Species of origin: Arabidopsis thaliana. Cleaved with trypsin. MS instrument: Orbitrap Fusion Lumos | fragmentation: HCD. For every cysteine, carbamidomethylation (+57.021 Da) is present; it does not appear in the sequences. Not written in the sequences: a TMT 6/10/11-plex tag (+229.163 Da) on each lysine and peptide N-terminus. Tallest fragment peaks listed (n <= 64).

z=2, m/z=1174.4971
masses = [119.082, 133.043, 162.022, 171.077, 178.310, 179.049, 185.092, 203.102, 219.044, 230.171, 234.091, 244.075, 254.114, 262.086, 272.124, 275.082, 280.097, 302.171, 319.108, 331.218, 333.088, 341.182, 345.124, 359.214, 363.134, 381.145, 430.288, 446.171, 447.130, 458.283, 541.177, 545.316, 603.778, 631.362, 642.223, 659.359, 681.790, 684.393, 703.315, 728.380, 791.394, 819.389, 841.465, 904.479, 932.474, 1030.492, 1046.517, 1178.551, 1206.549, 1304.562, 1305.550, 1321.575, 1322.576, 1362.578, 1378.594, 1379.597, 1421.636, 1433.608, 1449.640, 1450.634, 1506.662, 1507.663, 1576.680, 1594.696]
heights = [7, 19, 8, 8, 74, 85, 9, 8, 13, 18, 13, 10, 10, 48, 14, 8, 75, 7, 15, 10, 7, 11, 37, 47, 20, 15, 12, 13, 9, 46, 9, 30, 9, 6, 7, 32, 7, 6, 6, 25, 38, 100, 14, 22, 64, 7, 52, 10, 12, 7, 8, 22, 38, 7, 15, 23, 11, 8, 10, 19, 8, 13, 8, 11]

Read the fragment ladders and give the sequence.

Precursor: m/z 1174.4971; charge: 2+; neutral mass: 2346.980 Da.

y ladder, read from the C-terminal end, beginning with water plus a proton (19.018):
y1 179.049: +160.031 = C(+57.02)
y2 280.097: +101.048 = T
y3 381.145: +101.048 = T
y4 541.177: +160.032 = C(+57.02)
y5 642.223: +101.046 = T
Going from the last y ion to the whole peptide (MH+): 1705.76 = residues left unassigned

The b ions, taken from the N-terminus, build up from a proton (1.007):
b1 359.214: +358.207 = E with the terminal +229.16
b2 458.283: +99.069 = V
b3 545.316: +87.033 = S
b4 659.359: +114.043 = N
b5 819.389: +160.030 = C(+57.02)
b6 932.474: +113.085 = L/I
b7 1046.517: +114.043 = N
b8 1206.549: +160.032 = C(+57.02)
b9 1321.575: +115.026 = D
b10 1378.594: +57.019 = G
b11 1449.640: +71.046 = A
b12 1506.662: +57.022 = G

Across the two ladders, b 1506.662 to the complement of y 642.223: 200.11 = a gap consistent with L/I + S, or T + V

These singly charged ions give only part of the sequence: EVSNCLNCDGAG<200.11>TCTTC. Read L as L or I.

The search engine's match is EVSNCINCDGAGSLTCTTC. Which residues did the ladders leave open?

SL accounts for the 200.11 gap (calc. 200.116).
Calculated mass 2346.975 Da; observed 2346.980 Da.

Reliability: near certain
Labelled peaks: 179.049 is y1, 280.097 is y2, 381.145 is y3, 541.177 is y4, 642.223 is y5, 359.214 is b1, 458.283 is b2, 545.316 is b3, 659.359 is b4, 819.389 is b5, 932.474 is b6, 1046.517 is b7, 1206.549 is b8, 1321.575 is b9, 1378.594 is b10, 1449.640 is b11, 1506.662 is b12, 262.086 is y2-H2O, 363.134 is y3-H2O, 331.218 is a1, 430.288 is a2, 631.362 is a4, 791.394 is a5, 904.479 is a6, 1178.551 is a8, 1421.636 is a11, 185.092 is int. TT-H2O, 203.102 is int. TT, 275.082 is int. NC, 302.171 is int. SLT, 333.088 is int. CDG, 447.130 is int. NCDG, 133.043 is immonium C(cam), 230.171 is whole tag, 1379.597 is b10 isotope, 1507.663 is b12 isotope